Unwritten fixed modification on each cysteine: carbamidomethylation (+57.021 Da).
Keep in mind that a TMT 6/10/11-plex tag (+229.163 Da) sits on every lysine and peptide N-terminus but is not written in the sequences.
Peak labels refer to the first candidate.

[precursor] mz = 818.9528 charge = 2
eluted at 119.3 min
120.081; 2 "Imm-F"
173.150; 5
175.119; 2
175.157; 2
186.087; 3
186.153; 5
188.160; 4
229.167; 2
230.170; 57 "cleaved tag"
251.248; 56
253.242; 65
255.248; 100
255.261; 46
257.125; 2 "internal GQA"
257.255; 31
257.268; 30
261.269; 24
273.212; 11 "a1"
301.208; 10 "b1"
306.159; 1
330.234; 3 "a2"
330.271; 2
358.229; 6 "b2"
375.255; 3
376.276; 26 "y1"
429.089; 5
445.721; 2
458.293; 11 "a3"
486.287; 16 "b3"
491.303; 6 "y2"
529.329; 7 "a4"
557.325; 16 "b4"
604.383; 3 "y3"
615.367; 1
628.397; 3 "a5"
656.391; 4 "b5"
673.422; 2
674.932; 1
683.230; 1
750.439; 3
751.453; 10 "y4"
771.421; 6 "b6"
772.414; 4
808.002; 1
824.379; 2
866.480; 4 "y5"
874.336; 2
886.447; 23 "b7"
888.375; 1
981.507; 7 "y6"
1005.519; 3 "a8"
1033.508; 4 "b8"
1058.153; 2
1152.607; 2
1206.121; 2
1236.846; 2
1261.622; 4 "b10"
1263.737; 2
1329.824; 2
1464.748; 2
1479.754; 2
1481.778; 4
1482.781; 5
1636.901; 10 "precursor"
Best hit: AGQAVDDFIDK [0.99]
Mods: only the fixed ones; Formula: C67[13C]8H119N15[15N]2O23; Mass error: +2.2 ppm; Share of listed intensity explained: 37%; Backbone bonds with an ion: 10 of 10; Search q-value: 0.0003; From protein: 6-phosphogluconate dehydrogenase, decarboxylating (A0A3Q2FZD7); Taxon: Cyprinodon variegatus

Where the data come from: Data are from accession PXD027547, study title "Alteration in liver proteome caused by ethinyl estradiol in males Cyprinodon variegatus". The sample under study is from Cyprinodon variegatus. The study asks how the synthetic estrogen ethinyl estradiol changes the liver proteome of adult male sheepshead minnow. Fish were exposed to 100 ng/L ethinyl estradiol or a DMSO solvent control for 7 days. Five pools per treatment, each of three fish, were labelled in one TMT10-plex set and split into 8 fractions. Sample conditions: run type: fraction series; material: liver; sex: male; TMT mix: 5 ethinyl estradiol 100 ng/L pools and 5 solvent control (DMSO) pools; time: 7 days exposure. Protease used: trypsin. The instrument used was LTQ Orbitrap Elite.